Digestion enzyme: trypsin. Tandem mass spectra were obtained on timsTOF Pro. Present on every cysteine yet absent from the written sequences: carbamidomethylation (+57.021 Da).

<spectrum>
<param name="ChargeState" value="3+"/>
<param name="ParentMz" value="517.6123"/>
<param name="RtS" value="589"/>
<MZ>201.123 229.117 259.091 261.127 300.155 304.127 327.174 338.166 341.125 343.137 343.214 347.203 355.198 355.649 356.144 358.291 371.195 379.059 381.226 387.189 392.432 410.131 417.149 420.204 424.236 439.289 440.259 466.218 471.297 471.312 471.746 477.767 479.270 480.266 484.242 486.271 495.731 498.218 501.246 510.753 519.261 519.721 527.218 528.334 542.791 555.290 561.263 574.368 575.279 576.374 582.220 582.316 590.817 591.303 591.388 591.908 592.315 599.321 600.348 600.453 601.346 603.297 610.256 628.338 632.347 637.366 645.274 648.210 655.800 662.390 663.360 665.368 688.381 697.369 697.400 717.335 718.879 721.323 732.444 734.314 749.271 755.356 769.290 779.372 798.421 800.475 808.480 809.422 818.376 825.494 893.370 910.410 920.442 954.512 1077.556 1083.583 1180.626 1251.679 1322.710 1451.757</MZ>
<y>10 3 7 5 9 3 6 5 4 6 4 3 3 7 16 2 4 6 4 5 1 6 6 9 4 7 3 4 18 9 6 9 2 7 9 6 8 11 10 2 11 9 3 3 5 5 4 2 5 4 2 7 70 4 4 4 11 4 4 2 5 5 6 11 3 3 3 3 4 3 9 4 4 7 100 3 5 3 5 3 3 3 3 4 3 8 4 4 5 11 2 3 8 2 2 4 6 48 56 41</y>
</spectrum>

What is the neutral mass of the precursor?
By the relation M = (m/z − 1.00728) × 3, M is 1549.815 Da.

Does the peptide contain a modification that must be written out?
No.

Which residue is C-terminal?
The residue is arginine (R).

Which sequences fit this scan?
1) VEAAPEEKPEKPAR (confident, 99%)

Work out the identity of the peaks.
| m/z | ion |
|---|---|
| 201.123 | a2 |
| 229.117 | b2 |
| 259.091 | EE internal |
| 300.155 | b3 |
| 343.214 | y3 |
| 355.198 | EKP internal |
| 356.144 | PEE internal |
| 371.195 | b4 |
| 387.189 | EEK internal |
| 471.297 | y4 |
| 477.767 | y8^2 |
| 484.242 | PEEK internal |
| 582.316 | y10-17^2 |
| 590.817 | y10^2 |
| 600.348 | y5 |
| 697.400 | y6 |
| 808.480 | y7-17 |
| 825.494 | y7 |
| 1083.583 | y9 |
| 1180.626 | y10 |
| 1251.679 | y11 |
| 1322.710 | y12 |
| 1451.757 | y13 |